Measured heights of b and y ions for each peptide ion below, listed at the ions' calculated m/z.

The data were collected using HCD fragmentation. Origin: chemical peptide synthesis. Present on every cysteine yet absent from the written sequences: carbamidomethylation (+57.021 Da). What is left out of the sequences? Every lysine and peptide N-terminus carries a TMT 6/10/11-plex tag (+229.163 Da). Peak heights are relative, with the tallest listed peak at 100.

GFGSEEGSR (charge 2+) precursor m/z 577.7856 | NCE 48
175.119 100 y1
262.151 6 y2
287.192 44 b1
319.172 79 y3
434.260 30 b2
448.215 48 y4
491.282 46 b3
577.258 7 y5
578.314 73 b4
664.290 6 y6
707.356 52 b5
721.311 13 y7
836.399 15 b6
868.380 7 y8
893.420 9 b7

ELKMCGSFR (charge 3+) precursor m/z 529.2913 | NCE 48
175.119 100 y1
322.187 12 y2
359.213 67 b1
409.219 4 y3
415.281 53 b3 2+
466.241 18 y4
472.297 28 b2
480.801 19 b4 2+
560.817 13 b5 2+
589.327 12 b6 2+
614.331 4 y8 2+
626.271 16 y5
632.843 3 b7 2+
757.312 13 y6

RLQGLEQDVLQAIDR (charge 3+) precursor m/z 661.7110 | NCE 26
175.119 33 y1
463.785 33 b6 2+
474.267 11 y4
527.814 11 b7 2+
585.327 100 b8 2+
602.326 17 y5
634.862 50 b9 2+
691.404 28 b10 2+
715.410 22 y6
755.433 22 b11 2+
790.952 22 b12 2+
814.478 28 y7
847.494 6 b13 2+
905.007 100 b14 2+
929.505 11 y8
1057.564 17 y9

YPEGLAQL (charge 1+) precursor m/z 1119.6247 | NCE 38
260.160 5 y2
331.198 2 y3
393.234 100 b1
490.286 5 b2
619.329 23 b3
676.350 33 b4
727.398 7 y7
789.434 23 b5
860.472 13 b6
988.530 4 b7

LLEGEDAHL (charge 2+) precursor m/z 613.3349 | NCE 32
269.161 66 y2
340.198 26 y3
343.254 16 b1
455.225 5 y4
456.338 13 b2
547.788 43 b8 2+
585.381 21 b3
641.289 5 y6
642.402 7 b4
770.332 2 y7
771.445 11 b5
883.416 3 y8
886.472 100 b6
957.509 99 b7